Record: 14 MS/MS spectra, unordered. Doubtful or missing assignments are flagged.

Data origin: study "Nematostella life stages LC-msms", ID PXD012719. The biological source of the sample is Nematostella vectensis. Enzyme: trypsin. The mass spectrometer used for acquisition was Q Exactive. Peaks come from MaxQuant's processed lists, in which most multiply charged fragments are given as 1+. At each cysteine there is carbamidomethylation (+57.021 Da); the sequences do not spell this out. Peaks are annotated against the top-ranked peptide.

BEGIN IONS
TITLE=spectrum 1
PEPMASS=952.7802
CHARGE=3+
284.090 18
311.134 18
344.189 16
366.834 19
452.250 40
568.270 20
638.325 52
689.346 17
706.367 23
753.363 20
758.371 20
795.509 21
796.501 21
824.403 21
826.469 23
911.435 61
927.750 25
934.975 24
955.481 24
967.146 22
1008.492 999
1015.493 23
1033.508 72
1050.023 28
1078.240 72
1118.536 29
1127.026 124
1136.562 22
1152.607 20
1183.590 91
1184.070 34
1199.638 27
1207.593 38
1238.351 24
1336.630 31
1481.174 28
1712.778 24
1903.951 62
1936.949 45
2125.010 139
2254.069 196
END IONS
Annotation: 452.250: y4 | 638.325: y5 | 824.403: y6 | 911.435: y7 | 1008.492: y8 | 1136.562: y9 | 1207.593: y10 | 1336.630: y11 | 1936.949: y16 | 1118.536: y9-H2O
Leading candidate: ISSMVSDVTMDLQIEAQPSWWSFAK
How sure: 0.90
Calculated mass: 2855.3510 Da
Precursor mass error: -11.3 ppm
Backbone bonds with an ion: 9 of 24
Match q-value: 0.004
From protein: Vitellogenin (NEMVEDRAFT_v1g205229, A7S177)
Termini: one end was not made by the enzyme

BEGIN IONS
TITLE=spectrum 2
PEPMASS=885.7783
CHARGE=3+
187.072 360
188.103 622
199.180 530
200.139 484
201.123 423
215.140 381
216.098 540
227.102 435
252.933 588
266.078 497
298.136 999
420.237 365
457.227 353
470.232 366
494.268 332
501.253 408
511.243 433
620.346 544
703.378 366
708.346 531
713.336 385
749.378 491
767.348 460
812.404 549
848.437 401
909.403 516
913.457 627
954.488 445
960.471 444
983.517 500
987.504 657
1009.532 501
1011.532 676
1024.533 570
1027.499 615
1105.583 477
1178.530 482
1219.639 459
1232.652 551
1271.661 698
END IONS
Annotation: 457.227: y4 | 713.336: y6 | 812.404: y7 | 913.457: y8 | 1027.499: y9 | 216.098: b2 | 708.346: b12++ | 749.378: b13-NH3++ | 188.103: a2
Leading candidate: NTTLQEYLHISDVLNTVQQHLGM at M+1
How sure: 0.85
Other possibilities: DTTLQEYLHISDVLNTVQQHLGM, probability 0.05
Calculated mass: 2653.3170 Da
Backbone bonds with an ion: 7 of 22
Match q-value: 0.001
From protein: Anticodon-binding domain-containing protein (NEMVEDRAFT_v1g248273, A7SZW0)

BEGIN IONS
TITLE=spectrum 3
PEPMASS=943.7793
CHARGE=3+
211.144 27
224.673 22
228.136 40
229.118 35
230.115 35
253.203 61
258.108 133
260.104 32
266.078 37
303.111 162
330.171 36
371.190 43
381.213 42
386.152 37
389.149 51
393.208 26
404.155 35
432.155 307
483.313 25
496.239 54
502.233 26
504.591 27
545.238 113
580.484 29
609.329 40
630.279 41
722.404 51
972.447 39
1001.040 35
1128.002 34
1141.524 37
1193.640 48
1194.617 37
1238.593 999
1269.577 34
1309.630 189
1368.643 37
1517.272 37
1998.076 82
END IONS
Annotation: 381.213: y3 | 496.239: y4 | 609.329: y5 | 722.404: y6 | 1141.524: y9 | 1238.593: y10 | 1309.630: y11 | 303.111: b2 | 432.155: b3 | 545.238: b4 | 404.155: a3 | 228.136: int. VQ | 229.118: int. EV | 230.115: int. QE-CO | 258.108: int. QE | 260.104: int. QM | 371.190: int. QEL
Leading candidate: [Carbamyl]-MQELQSSIGEVQFAPCQMLLDYAK
How sure: 0.35

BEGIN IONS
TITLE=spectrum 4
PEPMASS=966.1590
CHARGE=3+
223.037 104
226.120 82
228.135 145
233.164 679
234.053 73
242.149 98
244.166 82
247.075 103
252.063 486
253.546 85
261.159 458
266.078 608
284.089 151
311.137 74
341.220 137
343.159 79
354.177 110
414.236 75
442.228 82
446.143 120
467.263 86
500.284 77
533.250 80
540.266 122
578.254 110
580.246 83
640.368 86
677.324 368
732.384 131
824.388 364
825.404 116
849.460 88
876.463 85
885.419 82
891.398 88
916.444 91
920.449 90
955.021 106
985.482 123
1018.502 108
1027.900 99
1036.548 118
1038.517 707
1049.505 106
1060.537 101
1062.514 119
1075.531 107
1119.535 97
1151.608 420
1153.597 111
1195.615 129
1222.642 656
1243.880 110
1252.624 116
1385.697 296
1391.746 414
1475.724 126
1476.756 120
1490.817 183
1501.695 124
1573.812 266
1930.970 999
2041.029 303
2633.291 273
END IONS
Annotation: 540.266: y4 | 677.324: y5 | 824.388: y6 | 1038.517: y8 | 1151.608: y9 | 1222.642: y10 | 1385.697: y11 | 261.159: b2 | 920.449: y7-NH3 | 1062.514: b9-H2O | 233.164: a2 | 354.177: int. PQQ | 467.263: int. PQQL
Leading candidate: FLMDGYKPQQLSTYALTLFHYETK at M+2
How sure: 0.55
Other possibilities: FLMDGYKPQ[Deamidated]QLSTYALTLFHYETK at M+1, probability 0.15; FLMDGYKPQQ[Deamidated]LSTYALTLFHYETK at M+1, probability 0.15
From protein: Rab-like protein 2A (NEMVEDRAFT_v1g163982, A7RXW7)

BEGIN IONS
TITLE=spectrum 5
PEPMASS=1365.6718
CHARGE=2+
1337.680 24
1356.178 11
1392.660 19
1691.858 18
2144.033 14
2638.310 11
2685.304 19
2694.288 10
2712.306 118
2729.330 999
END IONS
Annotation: 1337.680: y12 | 2144.033: y20 | 1392.660: b13 | 1356.178: precursor-H2O++ | 2729.330: precursor
Leading candidate: NCVVLPHIGSAEDATRTEMATLTSR at M+1
How sure: 0.60

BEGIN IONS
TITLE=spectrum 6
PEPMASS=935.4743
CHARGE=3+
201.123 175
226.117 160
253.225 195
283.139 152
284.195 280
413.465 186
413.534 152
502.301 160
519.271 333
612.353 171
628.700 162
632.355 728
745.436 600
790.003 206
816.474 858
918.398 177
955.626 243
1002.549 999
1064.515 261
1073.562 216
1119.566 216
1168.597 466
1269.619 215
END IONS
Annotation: 519.271: y5 | 632.355: y6 | 745.436: y7 | 816.474: y8 | 1002.549: y9 | 284.195: b3 | 201.123: int. IS
Leading candidate: GILVGN[Deamidated]TPGISDCLADFAWALLMAAAR
How sure: 0.55

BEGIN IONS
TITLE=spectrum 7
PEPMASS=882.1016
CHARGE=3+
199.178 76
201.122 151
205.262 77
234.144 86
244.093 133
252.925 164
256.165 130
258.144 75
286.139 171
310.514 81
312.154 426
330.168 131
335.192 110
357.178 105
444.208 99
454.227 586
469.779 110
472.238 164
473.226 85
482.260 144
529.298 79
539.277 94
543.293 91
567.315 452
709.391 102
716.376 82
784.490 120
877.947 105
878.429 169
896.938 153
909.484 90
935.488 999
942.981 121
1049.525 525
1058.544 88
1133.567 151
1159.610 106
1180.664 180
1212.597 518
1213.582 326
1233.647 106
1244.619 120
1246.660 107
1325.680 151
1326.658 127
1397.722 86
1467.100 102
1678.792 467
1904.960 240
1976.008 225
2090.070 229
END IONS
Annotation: 234.144: y2 | 335.192: y3 | 482.260: y4 | 709.391: y6 | 935.488: y8 | 1049.525: y9 | 1212.597: y10 | 1325.680: y11 | 877.947: y15++ | 256.165: b2 | 472.238: b4 | 716.376: b6 | 454.227: b4-H2O | 567.315: b5-H2O | 244.093: int. EN | 312.154: int. IDT-H2O | 330.168: int. IDT | 357.178: int. ENI | 543.293: int. PFANL
Leading candidate: [Carbamyl]-VIDTIMSSPFANLYNPENIFTSK
How sure: 0.85
Calculated mass: 2643.2891 Da
Precursor mass error: -2.3 ppm
Backbone bonds with an ion: 12 of 22
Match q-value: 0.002
From protein: Tubulin gamma chain (NEMVEDRAFT_v1g173802, A7SSE3)

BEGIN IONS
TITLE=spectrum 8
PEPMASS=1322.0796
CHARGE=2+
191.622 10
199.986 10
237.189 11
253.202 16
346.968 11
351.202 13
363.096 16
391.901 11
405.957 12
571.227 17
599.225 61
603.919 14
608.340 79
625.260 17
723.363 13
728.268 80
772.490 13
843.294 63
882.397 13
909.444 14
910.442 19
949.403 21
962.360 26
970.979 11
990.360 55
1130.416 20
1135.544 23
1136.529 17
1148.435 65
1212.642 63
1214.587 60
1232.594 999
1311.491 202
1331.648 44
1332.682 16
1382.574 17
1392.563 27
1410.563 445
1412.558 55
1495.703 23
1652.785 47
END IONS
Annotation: 351.202: y3 | 608.340: y6 | 723.363: y7 | 909.444: y8 | 1135.544: y10 | 1232.594: y11 | 1331.648: y12 | 1652.785: y15 | 363.096: b3 | 599.225: b5 | 728.268: b6 | 843.294: b7 | 990.360: b8 | 1148.435: b10 | 1311.491: b11 | 1410.563: b12 | 1214.587: y11-H2O | 1130.416: b10-H2O | 1392.563: b12-H2O | 571.227: a5 | 962.360: a8 | 1382.574: a12 | 625.260: int. PPEWD | 910.442: y8 isotope
Leading candidate: SCDVHEDFSAYVPPEWDSGLGFK at M+1
How sure: 0.99
Calculated mass: 2641.1431 Da
Backbone bonds with an ion: 13 of 22
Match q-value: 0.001
From protein: RING-type E3 ubiquitin transferase (NEMVEDRAFT_v1g244505, A7SDG7)

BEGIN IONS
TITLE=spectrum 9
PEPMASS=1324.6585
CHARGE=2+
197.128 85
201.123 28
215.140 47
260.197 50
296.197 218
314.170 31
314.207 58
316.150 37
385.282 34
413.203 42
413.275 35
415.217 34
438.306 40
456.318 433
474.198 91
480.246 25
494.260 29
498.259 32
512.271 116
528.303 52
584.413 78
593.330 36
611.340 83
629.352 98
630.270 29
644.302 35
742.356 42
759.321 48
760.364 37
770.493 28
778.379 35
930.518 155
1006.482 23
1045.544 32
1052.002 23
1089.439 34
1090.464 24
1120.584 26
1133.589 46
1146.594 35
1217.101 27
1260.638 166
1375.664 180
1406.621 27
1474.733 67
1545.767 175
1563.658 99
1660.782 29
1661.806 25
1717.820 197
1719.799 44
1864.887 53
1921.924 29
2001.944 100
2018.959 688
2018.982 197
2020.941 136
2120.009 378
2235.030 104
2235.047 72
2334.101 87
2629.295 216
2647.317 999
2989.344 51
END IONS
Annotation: 260.197: y2 | 456.318: y4 | 584.413: y5 | 770.493: y6 | 930.518: y7 | 1045.544: y8 | 1146.594: y9 | 1260.638: y10 | 1375.664: y11 | 1474.733: y12 | 1545.767: y13 | 1660.782: y14 | 1864.887: y16 | 1921.924: y17 | 2018.959: y18 | 2120.009: y19 | 2235.030: y20 | 2334.101: y21 | 1217.101: y22++ | 215.140: b2 | 314.207: b3 | 413.275: b4 | 528.303: b5 | 629.352: b6 | 438.306: y4-H2O | 2001.944: y18-NH3 | 1052.002: y19-NH3++ | 197.128: b2-H2O | 296.197: b3-H2O | 611.340: b6-H2O | 385.282: a4 | 2647.317: precursor | 201.123: int. TV | 314.170: int. VVD | 316.150: int. VDT | 413.203: int. VDTP | 415.217: int. TVVD | 474.198: int. PGFGD
Leading candidate: LTVVDTPGFGDAVDNTDCWKPVIK at M+1
How sure: 0.99
Calculated mass: 2646.3000 Da
Backbone bonds with an ion: 19 of 23
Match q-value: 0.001
From protein: Septin (NEMVEDRAFT_v1g172695, A7SP25)

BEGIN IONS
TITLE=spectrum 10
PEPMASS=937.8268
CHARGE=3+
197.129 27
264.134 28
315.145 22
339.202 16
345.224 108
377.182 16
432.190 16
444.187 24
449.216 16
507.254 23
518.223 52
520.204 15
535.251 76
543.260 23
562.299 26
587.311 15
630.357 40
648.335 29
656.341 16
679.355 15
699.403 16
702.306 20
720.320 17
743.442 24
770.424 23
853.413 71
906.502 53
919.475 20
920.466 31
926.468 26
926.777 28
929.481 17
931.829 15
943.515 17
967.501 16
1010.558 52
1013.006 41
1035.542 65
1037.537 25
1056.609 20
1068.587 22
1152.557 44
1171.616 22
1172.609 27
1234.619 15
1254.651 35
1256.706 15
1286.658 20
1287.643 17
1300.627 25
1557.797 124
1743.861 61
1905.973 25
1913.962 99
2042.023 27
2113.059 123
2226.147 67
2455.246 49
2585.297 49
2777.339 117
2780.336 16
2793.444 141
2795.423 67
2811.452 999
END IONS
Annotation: 345.224: y3 | 630.357: y6 | 743.442: y7 | 906.502: y8 | 1035.542: y9 | 1172.609: y10 | 1286.658: y11 | 1557.797: y14 | 1743.861: y16 | 1913.962: y18 | 2042.023: y19 | 2113.059: y20 | 2226.147: y21 | 2455.246: y23 | 699.403: b6 | 1068.587: b10 | 1254.651: b12 | 656.341: b13++ | 1905.973: b18 | 920.466: y17-NH3++ | 1013.006: y19-NH3++ | 339.202: b3-H2O | 931.829: precursor-H2O+++ | 2811.452: precursor
Leading candidate: KVETQLAQGIADGTLNHEYLGIDGLR
How sure: 0.99
Calculated mass: 2810.4563 Da
Precursor mass error: +0.8 ppm
Backbone bonds with an ion: 15 of 25
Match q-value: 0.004
From protein: Aspartate aminotransferase (NEMVEDRAFT_v1g246662, A7SPW2)
Termini: one end was not made by the enzyme

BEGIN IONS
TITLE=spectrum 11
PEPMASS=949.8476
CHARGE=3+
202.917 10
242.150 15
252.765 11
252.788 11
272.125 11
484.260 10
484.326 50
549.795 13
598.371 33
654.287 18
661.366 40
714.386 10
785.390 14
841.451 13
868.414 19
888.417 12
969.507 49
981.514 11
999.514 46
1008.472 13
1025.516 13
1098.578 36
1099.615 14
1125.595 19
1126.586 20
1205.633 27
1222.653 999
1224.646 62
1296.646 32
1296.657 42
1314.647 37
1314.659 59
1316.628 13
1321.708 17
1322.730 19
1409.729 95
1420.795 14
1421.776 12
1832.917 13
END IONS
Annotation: 484.326: y4 | 598.371: y5 | 841.451: y7 | 969.507: y8 | 1125.595: y10 | 1222.653: y11 | 1321.708: y12 | 661.366: y12++ | 1420.795: y13 | 785.390: b8 | 999.514: b10 | 1098.578: b11 | 1314.659: b13 | 1205.633: y11-NH3 | 654.287: b7-H2O | 868.414: b9-H2O | 981.514: b10-H2O | 1296.646: b13-H2O | 1409.729: b14-H2O
Leading candidate: N[Deamidated]GMGPTLLTLVDTLVVPGVQNENPLVR
How sure: 0.85
Calculated mass: 2846.5212 Da
Precursor mass error: -0.1 ppm
Backbone bonds with an ion: 12 of 26
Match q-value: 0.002
From protein: Condensin complex subunit 3 (NEMVEDRAFT_v1g81219, A7RH24)

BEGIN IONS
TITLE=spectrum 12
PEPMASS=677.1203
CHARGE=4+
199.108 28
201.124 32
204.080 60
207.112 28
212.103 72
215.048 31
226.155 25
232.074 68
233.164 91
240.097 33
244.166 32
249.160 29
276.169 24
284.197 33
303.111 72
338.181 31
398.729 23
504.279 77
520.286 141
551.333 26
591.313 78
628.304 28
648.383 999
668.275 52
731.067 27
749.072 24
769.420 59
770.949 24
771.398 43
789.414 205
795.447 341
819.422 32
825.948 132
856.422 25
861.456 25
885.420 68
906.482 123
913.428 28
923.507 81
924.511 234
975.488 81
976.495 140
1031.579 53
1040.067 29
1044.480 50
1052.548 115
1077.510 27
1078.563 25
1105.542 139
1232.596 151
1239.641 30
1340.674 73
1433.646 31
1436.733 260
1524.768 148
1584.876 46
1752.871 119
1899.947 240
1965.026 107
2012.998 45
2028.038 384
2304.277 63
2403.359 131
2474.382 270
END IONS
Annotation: 1031.579: y9 | 825.948: y14++ | 861.456: y15++ | 1965.026: y17 | 731.067: y19+++ | 2304.277: y20 | 2403.359: y21 | 2474.382: y22 | 232.074: b2 | 303.111: b3 | 769.420: b14++ | 749.072: b20+++ | 204.080: a2
Leading candidate: ACAVLLLDKAPTFHHMQVLVNTVK
How sure: 0.90
Calculated mass: 2704.4557 Da
Precursor mass error: -1.3 ppm
Backbone bonds with an ion: 10 of 23
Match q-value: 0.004
From protein: Vitellogenin (NEMVEDRAFT_v1g205229, A7S177)
Termini: one end was not made by the enzyme

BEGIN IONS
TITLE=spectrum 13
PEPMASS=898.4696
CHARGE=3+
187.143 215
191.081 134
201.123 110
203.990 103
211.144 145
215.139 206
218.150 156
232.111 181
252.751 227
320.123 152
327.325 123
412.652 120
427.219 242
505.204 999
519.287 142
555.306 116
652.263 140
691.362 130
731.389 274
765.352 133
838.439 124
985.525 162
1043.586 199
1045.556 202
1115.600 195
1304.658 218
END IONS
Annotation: 218.150: y2 | 731.389: y7 | 1045.556: y10 | 1304.658: y13 | 191.081: b1 | 320.123: b2 | 505.204: b4 | 652.263: b5 | 765.352: b6 | 201.123: y2-NH3 | 211.144: int. PL
Leading candidate: [Carbamyl]-FEQGFIMAPLVLSATNTVADVIDAK
How sure: 0.40

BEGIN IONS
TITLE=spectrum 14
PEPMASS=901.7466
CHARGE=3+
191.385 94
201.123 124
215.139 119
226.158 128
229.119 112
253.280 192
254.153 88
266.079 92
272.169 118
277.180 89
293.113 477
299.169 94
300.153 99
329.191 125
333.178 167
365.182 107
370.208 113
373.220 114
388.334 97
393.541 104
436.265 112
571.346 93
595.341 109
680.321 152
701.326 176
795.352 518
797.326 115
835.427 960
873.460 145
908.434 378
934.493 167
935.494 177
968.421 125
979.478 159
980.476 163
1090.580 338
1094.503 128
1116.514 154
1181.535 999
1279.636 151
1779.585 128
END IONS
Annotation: 333.178: y3 | 680.321: y6 | 795.352: y7 | 908.434: y8 | 979.478: y9 | 1094.503: y10 | 1181.535: y11 | 299.169: b3 | 370.208: b4 | 1116.514: b10 | 300.153: int. DAL | 980.476: y9 isotope
Leading candidate: ALNALCNDLMYELSDALDAFEADK at M+1
How sure: 0.85
Calculated mass: 2701.2251 Da
Backbone bonds with an ion: 10 of 23
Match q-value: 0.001
From protein: Enoyl-CoA hydratase, mitochondrial (NEMVEDRAFT_v1g108550, A7S886)